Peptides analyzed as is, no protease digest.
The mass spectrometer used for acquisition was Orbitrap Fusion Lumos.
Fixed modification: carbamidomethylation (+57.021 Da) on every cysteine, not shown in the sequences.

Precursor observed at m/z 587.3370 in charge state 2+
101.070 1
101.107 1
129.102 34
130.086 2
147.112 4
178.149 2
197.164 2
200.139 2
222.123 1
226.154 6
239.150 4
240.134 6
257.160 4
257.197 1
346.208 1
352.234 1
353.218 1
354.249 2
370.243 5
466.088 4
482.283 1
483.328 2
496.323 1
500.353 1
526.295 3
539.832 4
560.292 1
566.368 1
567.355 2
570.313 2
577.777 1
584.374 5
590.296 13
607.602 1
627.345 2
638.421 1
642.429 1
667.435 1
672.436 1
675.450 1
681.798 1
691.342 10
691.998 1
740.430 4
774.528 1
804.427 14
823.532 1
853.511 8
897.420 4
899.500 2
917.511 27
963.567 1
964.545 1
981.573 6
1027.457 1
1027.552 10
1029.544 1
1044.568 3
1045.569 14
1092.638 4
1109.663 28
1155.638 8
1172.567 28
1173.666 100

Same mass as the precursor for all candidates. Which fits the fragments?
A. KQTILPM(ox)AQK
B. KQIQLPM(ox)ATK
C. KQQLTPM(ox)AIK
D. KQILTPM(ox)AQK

Select D (KQILTPM(ox)AQK).

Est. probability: 0.99
Peak identities:
101.070  imm. Q
101.107  a1
129.102  y1-H2O
130.086  y1-NH3
147.112  y1
239.150  b2-H2O
240.134  b2-NH3
257.160  b2
346.208  y3
352.234  b3-H2O
353.218  b3-NH3
370.243  b3
483.328  b4
526.295  y5-CH4SO
566.368  b5-H2O
584.374  b5
590.296  y5
627.345  y6-CH4SO
691.342  y6
740.430  y7-CH4SO
804.427  y7
853.511  y8-CH4SO
899.500  b8
917.511  y8
963.567  b9-CH4SO
981.573  y9-CH4SO
1027.552  b9
1045.569  y9
1173.666  precursor